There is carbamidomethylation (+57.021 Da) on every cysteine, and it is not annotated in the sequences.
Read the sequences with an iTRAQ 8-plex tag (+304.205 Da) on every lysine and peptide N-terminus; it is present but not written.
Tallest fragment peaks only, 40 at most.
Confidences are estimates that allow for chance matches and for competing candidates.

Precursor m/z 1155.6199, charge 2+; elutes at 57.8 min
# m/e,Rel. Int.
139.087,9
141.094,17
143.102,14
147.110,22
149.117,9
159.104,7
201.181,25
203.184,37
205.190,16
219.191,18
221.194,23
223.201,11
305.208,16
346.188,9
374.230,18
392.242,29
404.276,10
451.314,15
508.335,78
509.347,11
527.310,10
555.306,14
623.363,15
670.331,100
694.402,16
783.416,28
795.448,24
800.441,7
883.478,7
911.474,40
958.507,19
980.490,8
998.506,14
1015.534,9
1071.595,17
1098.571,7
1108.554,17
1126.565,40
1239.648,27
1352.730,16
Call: SYDLQSQILYTADGK
Probability correct: 99%
Modified residues: only the fixed ones | Theoretical neutral mass: 2309.2365 Da | Precursor error: -4.8 ppm | Cleavages seen: 14 of 14 | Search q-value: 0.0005 | Observed mass: 2309.225 Da | Residues whose order the peaks leave open: none
Ion assignments: [(392.242, "b1"), (451.314, "y1"), (508.335, "y2"), (527.310, "a2"), (555.306, "b2"), (623.363, "y3"), (670.331, "b3"), (694.402, "y4"), (783.416, "b4"), (795.448, "y5"), (883.478, "a5"), (911.474, "b5"), (958.507, "y6"), (980.490, "b6-H2O"), (998.506, "b6"), (1071.595, "y7"), (1098.571, "a7"), (1108.554, "b7-H2O"), (1126.565, "b7"), (1239.648, "b8"), (1352.730, "b9")]

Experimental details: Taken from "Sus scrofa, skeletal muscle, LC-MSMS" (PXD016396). Sample source (organism): Sus scrofa domesticus. Muscle lysed in SDS/urea buffer with PMSF, reduced with TCEP, alkylated with iodoacetamide, trypsin digested, iTRAQ 8-plex labelled, pooled and fractionated; nano-LC-MS/MS on an Orbitrap instrument. Sample details: run type: fraction series; strain: Duroc x Landrace x Large White crossbred; material: longissimus dorsi skeletal muscle; multiplexed diets: control (1.31% lysine), lysine deficiency (0.83% lysine), lysine rescue, pooled reference; fraction: 14. Enzyme: trypsin. Instrument = Orbitrap Fusion; fragmentation = HCD.